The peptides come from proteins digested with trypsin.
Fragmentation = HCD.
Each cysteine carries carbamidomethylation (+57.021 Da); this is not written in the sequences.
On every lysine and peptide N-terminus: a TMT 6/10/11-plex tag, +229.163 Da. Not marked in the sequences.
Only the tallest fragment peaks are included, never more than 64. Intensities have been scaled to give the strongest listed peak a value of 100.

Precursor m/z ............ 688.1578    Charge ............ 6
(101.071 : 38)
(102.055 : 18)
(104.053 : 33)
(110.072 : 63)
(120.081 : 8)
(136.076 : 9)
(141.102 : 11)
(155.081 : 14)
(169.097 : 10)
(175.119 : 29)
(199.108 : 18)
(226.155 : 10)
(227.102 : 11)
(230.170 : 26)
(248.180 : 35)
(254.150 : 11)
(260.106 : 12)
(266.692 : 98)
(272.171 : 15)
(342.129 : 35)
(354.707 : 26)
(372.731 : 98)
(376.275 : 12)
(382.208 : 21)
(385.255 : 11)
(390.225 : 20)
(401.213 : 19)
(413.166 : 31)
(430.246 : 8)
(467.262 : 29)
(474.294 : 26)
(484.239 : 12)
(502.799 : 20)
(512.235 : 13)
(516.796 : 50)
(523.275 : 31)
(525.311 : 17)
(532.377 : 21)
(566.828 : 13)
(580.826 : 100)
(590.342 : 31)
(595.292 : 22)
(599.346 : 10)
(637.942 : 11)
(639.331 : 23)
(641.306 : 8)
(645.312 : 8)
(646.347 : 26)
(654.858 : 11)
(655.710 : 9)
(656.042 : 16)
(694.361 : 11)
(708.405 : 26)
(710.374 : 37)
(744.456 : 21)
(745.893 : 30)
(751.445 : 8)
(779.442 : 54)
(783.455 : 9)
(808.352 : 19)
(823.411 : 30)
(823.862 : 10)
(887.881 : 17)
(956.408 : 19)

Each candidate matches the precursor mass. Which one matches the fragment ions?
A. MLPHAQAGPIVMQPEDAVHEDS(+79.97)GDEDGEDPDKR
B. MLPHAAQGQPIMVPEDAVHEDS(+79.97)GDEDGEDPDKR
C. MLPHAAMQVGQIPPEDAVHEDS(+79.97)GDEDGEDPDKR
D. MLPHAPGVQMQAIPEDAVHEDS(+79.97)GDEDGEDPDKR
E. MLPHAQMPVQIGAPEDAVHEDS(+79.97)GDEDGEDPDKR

Answer: D (MLPHAPGVQMQAIPEDAVHEDS(+79.97)GDEDGEDPDKR).

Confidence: confident
Fragment assignments:
101.071,Q immonium
102.055,E immonium
104.053,M immonium
110.072,H immonium
141.102,int. AP-CO
155.081,int. PG
169.097,int. AP
175.119,y1
199.108,int. PE-CO
227.102,int. PE
230.170,whole tag
254.150,int. PGV
260.106,int. QM
266.692,y2(2+)
342.129,int. PED
354.707,b4(2+)
372.731,y4(2+)
382.208,int. PGVQ
390.225,b5(2+)
413.166,int. PEDA
430.246,y5(2+)
467.262,b7(2+)
474.294,b2
512.235,int. PEDAV
516.796,b8(2+)
523.275,y7(2+)
532.377,y2
580.826,b9(2+)
641.306,int. PGVQMQ
645.312,y9(2+)
646.347,b10(2+)
708.405,b4
710.374,b11(2+)
744.456,y4
745.893,b12(2+)
751.445,a5
779.442,b5
887.881,y14-H3PO4(2+)
956.408,y15-H3PO4(2+)